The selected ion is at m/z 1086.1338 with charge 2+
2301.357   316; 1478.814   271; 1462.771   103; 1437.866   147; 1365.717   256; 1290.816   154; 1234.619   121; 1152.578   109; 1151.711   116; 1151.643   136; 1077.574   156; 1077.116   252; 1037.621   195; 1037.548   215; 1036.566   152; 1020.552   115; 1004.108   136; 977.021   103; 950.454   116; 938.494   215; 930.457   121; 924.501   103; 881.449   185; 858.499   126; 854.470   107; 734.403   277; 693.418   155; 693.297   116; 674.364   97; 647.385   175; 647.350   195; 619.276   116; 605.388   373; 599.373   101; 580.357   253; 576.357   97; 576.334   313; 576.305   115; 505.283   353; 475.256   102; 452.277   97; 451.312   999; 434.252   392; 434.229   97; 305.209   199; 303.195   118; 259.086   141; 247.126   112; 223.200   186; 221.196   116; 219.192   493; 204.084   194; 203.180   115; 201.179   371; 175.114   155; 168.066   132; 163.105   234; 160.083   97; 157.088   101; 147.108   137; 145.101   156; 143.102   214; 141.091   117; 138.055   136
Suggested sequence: [iTRAQ8plex]-EAAASFGVNTILLEK[iTRAQ8plex]
Conf.: 99%
Chemical formula: C84[13C]14H163N23[15N]2O29
Theoretical neutral mass: 2170.2459 Da
Intensity explained: 40%
Backbone bonds with an ion: 12 of 14
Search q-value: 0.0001
Protein match: Methylcrotonoyl-CoA carboxylase subunit alpha (Ahy_A02g008765, A0A445EFE9)
Protein's organism: Arachis hypogaea
Order not fixed by the main ion series: N9-I11
Labelled peaks:
  451.312 y1
  580.357 y2
  1290.816 y9
  1437.866 y10
  434.252 b1
  505.283 b2
  576.334 b3
  647.350 b4
  734.403 b5
  881.449 b6
  938.494 b7
  1037.548 b8
  1365.717 b11
  1478.814 b12
  1234.619 b10-H2O
  1077.116 precursor-H2O^2+
  305.209 cleaved tag

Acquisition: Source organism: Arachis hypogaea. Recorded for this sample: run type: fraction series; material: shell; extract: high-pH reversed-phase peptide fraction; itraq channels: mixed treatment conditions. The digest was prepared with trypsin. Mass spectrometer used: TripleTOF 5600.